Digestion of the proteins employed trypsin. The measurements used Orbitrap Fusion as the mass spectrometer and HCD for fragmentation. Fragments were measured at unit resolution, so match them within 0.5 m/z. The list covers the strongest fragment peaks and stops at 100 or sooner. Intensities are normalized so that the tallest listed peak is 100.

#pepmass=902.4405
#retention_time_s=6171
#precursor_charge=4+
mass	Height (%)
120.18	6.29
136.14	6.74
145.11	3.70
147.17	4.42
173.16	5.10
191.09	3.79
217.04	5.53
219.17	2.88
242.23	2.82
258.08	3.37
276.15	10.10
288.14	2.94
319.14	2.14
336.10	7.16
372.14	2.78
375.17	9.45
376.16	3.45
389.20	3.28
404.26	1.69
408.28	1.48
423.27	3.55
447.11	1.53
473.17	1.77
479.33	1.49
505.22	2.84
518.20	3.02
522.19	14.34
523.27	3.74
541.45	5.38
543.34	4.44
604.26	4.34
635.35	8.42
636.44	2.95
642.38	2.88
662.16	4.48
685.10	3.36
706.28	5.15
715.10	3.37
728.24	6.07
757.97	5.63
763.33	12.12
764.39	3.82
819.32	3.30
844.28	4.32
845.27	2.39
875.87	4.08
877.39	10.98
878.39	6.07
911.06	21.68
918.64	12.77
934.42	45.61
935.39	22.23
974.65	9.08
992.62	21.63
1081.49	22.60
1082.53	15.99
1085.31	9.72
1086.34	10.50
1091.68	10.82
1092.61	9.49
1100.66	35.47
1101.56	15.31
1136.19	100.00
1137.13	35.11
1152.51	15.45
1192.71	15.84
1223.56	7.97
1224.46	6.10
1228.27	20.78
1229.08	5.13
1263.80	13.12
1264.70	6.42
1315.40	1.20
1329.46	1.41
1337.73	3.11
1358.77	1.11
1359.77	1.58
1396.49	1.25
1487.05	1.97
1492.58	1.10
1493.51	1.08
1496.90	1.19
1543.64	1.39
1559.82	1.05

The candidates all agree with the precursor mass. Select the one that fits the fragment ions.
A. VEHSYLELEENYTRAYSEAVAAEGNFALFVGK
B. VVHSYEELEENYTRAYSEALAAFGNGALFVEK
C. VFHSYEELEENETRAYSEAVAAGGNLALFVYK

Choice B (VVHSYEELEENYTRAYSEALAAFGNGALFVEK).

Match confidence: 99%
Fragment assignments: 136.14 [imm. Y], 147.17 [y1], 258.08 [y2-H2O], 276.15 [y2], 336.10 [b3], 375.17 [y3], 376.16 [y3 isotope], 423.27 [b4], 505.22 [y4-NH3], 522.19 [y4], 523.27 [y4 isotope], 541.45 [y10++], 635.35 [y5], 636.44 [y5 isotope], 706.28 [y6], 763.33 [y7], 764.39 [y7 isotope], 844.28 [b7], 845.27 [b7 isotope], 877.39 [y8], 878.39 [y8 isotope], 911.06 [b15++ or b24+++], 934.42 [y9], 935.39 [y9 isotope], 992.62 [b16++], 1081.49 [y10], 1082.53 [y10 isotope], 1086.34 [b9], 1100.66 [b18++], 1136.19 [b19++], 1152.51 [y11], 1192.71 [b20++], 1223.56 [y12], 1224.46 [y12 isotope], 1228.27 [b21++], 1263.80 [b22++], 1492.58 [b12], 1493.51 [b12 isotope]